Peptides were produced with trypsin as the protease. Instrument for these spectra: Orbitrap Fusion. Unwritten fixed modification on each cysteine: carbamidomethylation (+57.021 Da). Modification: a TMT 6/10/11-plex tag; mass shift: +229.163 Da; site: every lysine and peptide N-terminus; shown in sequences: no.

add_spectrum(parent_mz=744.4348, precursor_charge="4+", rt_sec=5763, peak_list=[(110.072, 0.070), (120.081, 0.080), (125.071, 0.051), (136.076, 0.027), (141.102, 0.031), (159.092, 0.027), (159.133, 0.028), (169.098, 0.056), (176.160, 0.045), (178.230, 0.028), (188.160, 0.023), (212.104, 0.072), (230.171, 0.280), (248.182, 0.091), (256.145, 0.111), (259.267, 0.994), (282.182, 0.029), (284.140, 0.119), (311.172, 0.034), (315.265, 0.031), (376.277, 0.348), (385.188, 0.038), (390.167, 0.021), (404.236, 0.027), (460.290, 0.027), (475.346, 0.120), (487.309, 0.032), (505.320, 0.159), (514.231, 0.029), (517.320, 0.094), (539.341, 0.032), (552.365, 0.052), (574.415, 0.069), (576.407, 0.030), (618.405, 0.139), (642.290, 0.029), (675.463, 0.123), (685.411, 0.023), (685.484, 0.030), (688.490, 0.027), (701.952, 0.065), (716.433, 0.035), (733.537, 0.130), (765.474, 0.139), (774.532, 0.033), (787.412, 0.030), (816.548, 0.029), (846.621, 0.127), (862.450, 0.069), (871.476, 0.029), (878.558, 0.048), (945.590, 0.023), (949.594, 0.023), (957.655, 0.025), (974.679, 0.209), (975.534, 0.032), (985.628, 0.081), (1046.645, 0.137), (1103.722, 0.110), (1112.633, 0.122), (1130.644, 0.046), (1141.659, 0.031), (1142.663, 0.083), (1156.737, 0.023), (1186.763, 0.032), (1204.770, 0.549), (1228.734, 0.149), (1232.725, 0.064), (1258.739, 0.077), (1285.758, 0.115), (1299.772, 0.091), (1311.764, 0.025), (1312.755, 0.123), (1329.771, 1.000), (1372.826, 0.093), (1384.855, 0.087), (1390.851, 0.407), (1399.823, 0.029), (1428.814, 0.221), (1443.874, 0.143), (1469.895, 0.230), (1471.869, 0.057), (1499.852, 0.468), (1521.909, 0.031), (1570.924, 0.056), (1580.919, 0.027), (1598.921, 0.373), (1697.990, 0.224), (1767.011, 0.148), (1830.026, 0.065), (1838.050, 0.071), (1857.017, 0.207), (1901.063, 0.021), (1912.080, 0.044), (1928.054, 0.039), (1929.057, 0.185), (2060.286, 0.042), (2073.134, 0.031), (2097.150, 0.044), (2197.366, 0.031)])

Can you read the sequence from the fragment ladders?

Given a precursor m/z of 744.4348 and a charge of 4+, the neutral mass equals 2973.710 Da.

From a start of water plus a proton (19.018), the y ions read from the C-terminal end:
y1 376.277: +357.259 = K(+229.16)
y2 505.320: +129.043 = E
y3 618.405: +113.085 = L/I
y4 765.474: +147.069 = F
y5 878.558: +113.084 = L/I
y6 949.594: +71.036 = A
y7 1046.645: +97.051 = P
Remaining mass between the last y ion and MH+: 1928.07 = an unread stretch

In the b series, reading runs from the N-terminus and begins at a proton (1.007):
b2 404.236: +403.229 = tentatively S + S, after taking off the terminal +229.16
b3 517.320: +113.084 = L/I
b5 685.411: +168.091 = a gap that could be A + P
b 871.476: +186.065 = a gap that could be W, or A + D, or E + G
b 1228.734: +357.258 = K(+229.16)
b 1299.772: +71.038 = A
b 1428.814: +129.042 = E
b 1499.852: +71.038 = A
b 1598.921: +99.069 = V
b 1697.990: +99.069 = V
b 1929.057: +231.067 = a gap that could be A + C(+57.02)
b 2097.150: +168.093 = a gap that could be A + P

Together the steps give [gap 403.229]L[gap 168.091][gap 186.065]KAEAVV[gap 231.067]PALFLEK, with each open stretch written as its mass. L stands for leucine or isoleucine, which have the same mass.

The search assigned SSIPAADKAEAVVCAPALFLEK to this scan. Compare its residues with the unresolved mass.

The gap of 403.229 is (tmt)-SS, calculated 403.227.
The gap of 168.091 is PA, calculated 168.090.
The gap of 186.065 is AD, calculated 186.064.
The gap of 231.067 is C(cam)A, calculated 231.068.
Total: 2973.682 Da calculated, 2973.710 Da from the precursor.

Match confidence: fairly confident, 90%
Interpreted peaks:
ion	m/z
immonium F	120.081
intact tag	230.171
IPA internal	282.182
y1	376.277
b2	404.236
y2-H2O	487.309
y2	505.320
b3	517.320
y3	618.405
b5	685.411
y4	765.474
b7	871.476
y5	878.558
y6	949.594
y7	1046.645
b8	1228.734
b9	1299.772
b10	1428.814
b11	1499.852
a12	1570.924
b12-H2O	1580.919
b12	1598.921
b13	1697.990
a15	1901.063
b15	1929.057
b17	2097.150
Likely co-fragmented peptide: KVLELDEVHIYDLYTPLVK (4+), giving y2 475.346, y4 685.484, b6 1156.737, b8 1384.855, b9 1521.909